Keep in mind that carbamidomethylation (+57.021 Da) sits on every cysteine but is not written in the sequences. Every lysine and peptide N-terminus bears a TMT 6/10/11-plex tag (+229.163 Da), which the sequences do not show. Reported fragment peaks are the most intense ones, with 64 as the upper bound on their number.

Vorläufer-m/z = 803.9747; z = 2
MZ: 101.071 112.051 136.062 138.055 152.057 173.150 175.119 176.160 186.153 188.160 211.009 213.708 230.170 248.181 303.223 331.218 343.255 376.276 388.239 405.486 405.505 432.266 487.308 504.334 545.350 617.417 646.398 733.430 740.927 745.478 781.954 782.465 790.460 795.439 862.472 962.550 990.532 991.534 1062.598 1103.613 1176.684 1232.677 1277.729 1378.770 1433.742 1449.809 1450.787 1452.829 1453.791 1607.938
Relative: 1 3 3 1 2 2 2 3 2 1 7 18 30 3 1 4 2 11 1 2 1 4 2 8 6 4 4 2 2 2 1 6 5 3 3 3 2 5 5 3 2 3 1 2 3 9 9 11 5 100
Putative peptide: TTLTSEQIQK 0.99
Mass error: +0.3 ppm | Intensity explained: 29% | Bonds covered: 9 of 9 | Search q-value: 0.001 | Source protein: Collagen alpha-3(VI) chain (COL6A3, P12111) | Organism: Homo sapiens | Neutral mass: 1605.935 Da | Termini: one end was not made by the enzyme
Fragment annotation: y1 376.276 | y2 504.334 | y3 617.417 | y4 745.478 | y7 1062.598 | b1 331.218 | b2 432.266 | b3 545.350 | b4 646.398 | b5 733.430 | b6 862.472 | b7 990.532 | b8 1103.613 | y2-NH3 487.308 | a1 303.223 | imm. Q 101.071 | whole tag 230.170

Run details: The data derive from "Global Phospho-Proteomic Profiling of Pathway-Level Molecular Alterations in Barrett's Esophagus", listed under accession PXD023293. The sample comes from Homo sapiens. Sample conditions: material: esophageal biopsy; multiplexed: Barrett's esophagus, paired adjacent normal and non-Barrett's control biopsies. For digestion, trypsin was used. Tandem mass spectra were obtained on Q Exactive HF-X. Note that fragments of known charge are reported as if singly charged.